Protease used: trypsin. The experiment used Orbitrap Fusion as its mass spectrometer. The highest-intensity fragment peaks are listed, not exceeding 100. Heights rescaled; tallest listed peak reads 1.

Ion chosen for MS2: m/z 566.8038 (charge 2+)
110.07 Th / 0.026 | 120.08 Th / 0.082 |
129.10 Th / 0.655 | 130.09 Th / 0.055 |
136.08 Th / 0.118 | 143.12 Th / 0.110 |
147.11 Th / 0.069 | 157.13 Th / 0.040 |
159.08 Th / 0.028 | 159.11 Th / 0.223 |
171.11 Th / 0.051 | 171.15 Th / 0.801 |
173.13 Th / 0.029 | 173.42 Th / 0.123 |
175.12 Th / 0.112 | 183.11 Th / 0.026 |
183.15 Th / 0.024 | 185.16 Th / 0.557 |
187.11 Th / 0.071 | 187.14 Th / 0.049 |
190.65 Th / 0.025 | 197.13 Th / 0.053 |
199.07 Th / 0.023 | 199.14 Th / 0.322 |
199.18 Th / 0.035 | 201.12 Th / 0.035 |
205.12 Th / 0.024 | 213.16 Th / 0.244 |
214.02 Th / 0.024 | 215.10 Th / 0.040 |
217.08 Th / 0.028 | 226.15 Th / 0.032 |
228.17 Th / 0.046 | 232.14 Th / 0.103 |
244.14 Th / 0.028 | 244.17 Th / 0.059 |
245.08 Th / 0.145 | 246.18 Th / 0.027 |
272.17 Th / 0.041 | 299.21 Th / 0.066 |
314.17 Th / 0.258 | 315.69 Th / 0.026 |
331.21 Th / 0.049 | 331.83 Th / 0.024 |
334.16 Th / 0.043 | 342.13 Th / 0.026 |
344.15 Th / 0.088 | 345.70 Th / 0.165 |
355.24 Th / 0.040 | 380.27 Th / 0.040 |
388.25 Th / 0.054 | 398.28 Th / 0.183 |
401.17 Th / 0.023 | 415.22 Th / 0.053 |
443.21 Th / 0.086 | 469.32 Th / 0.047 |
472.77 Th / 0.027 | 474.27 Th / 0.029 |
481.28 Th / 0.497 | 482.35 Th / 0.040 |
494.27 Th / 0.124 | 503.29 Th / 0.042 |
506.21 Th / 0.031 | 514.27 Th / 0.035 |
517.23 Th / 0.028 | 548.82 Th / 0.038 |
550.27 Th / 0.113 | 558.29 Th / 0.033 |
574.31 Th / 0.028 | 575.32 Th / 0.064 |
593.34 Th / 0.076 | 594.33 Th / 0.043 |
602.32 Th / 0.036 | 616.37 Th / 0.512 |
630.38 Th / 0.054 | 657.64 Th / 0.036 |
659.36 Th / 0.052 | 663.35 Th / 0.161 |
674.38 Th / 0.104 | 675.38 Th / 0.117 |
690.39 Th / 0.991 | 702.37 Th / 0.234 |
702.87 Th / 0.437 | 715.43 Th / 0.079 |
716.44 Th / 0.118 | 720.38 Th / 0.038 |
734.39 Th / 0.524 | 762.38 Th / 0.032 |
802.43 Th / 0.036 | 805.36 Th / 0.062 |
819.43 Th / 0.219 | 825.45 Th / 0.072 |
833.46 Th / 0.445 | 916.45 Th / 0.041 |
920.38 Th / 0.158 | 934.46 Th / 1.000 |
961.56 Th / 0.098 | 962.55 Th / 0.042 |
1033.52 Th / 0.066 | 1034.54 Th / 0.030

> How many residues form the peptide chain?
A total of 10 residues.

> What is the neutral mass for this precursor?
Using (m/z − 1.00728) × 2, the mass is 1131.593 Da.

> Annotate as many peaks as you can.
175.12 y1; 232.14 y2; 331.21 y3; 494.27 y4; 593.34 y5; 690.39 y6; 345.70 y6(2+); 819.43 y7; 934.46 y8; 1033.52 y9; 199.14 b2; 314.17 b3; 443.21 b4; 916.45 y8-H2O; 171.15 a2; 415.22 a4; 558.29 prec-NH3(2+); 342.13 int DEP; 344.15 int VDE; 136.08 imm Y

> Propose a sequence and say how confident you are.
VVDEPVYVGR 99%

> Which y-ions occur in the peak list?
y1, y2, y3, y4, y5, y6, y7, y8 and y9.

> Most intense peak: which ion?
The peak at m/z 934.46 is assigned to y8, which represents the last 8 residues (DEPVYVGR), charge 1+.

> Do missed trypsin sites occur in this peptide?
Missed cleavages: none.

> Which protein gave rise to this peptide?
Ribosomal protein uS12 methylthiotransferase RimO (rimO, A0A3E2VIP0, Enterocloster citroniae), residues 394 to 403 (other genes whose proteins hold it: 1).